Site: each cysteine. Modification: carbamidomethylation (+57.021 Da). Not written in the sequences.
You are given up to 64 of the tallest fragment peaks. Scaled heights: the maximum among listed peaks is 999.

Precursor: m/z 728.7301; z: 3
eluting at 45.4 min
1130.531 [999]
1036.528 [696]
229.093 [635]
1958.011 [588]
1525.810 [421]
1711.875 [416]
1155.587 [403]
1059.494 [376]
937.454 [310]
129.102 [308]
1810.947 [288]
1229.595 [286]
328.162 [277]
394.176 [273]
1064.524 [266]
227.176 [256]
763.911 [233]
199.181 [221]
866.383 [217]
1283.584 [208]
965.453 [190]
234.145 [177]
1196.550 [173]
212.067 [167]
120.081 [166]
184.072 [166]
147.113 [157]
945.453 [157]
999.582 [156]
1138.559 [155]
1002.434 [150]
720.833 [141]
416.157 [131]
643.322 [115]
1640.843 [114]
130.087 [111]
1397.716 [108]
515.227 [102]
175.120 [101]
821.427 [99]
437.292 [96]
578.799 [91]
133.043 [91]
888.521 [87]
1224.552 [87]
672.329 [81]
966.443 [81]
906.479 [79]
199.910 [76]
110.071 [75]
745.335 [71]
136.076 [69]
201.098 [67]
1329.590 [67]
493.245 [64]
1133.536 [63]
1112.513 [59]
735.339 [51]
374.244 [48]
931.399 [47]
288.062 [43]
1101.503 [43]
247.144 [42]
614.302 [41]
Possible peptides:
* ILFVADKIEPGRENAENLR, fairly high, 90%
Chemical formula: C96H158N28O30
Calculated monoisotopic mass: 2183.1699 Da
Mass error: -0.6 ppm
Cleavages seen: 8 of 18
Neutral mass: 2183.168 Da
Order not shown by the fragments: I8-E9, P10-L18
Fragment annotation:
* 120.08 = F immonium
* 175.12 = y1
* 199.18 = a2
* 227.18 = b2
* 374.24 = b3
* 1138.56 = y10-17
* 1155.59 = y10
* 1397.72 = y12
* 1525.81 = y13
* 1640.84 = y14
* 1711.88 = y15
* 1810.95 = y16
* 1958.01 = y17

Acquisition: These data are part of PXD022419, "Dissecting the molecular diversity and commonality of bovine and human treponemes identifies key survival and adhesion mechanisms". Sample details: organism: Treponema phagedenis; material: cell pellet. The proteins were cleaved with trypsin. The experiment used Q Exactive as its mass spectrometer.